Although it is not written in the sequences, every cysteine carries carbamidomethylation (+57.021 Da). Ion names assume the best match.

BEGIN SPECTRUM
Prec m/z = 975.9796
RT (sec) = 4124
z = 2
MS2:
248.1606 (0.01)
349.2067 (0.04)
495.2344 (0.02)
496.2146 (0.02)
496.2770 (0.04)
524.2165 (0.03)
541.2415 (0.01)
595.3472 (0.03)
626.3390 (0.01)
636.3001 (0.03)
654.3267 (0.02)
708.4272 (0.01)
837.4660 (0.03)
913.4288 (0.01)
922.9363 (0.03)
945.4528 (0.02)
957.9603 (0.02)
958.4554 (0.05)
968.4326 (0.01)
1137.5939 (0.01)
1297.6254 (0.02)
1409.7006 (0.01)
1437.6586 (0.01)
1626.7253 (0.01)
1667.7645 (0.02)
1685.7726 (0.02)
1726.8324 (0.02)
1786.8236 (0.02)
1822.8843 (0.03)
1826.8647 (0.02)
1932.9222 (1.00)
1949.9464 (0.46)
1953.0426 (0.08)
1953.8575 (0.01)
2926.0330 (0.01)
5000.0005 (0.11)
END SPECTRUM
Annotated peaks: 248.1606: y2; 349.2067: y3; 496.2770: y4; 524.2165: b4-NH3; 541.2415: b4; 595.3472: y5; 654.3267: b5; 708.4272: y6; 837.4660: y7; 1137.5939: y9; 1297.6254: y10; 1437.6586: b11-H2O; 1685.7726: b13-H2O; 1786.8236: b14-H2O; 1822.8843: y14
Call: QPEWLCYHELVFTTK 90%
PTMs: only the fixed ones
Precursor mass error: +5.2 ppm
Matched intensity: 15%
Backbone bonds with an ion: 10 of 14
Stretches of unproven order: P2-W4, Y7-H8, T14-K15

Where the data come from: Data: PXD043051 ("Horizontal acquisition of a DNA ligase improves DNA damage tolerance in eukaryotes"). Species of origin: Adineta vaga. Sample conditions: material: whole animal soluble protein extract. Enzymatic digestion was performed using trypsin. Spectra were acquired on timsTOF Pro.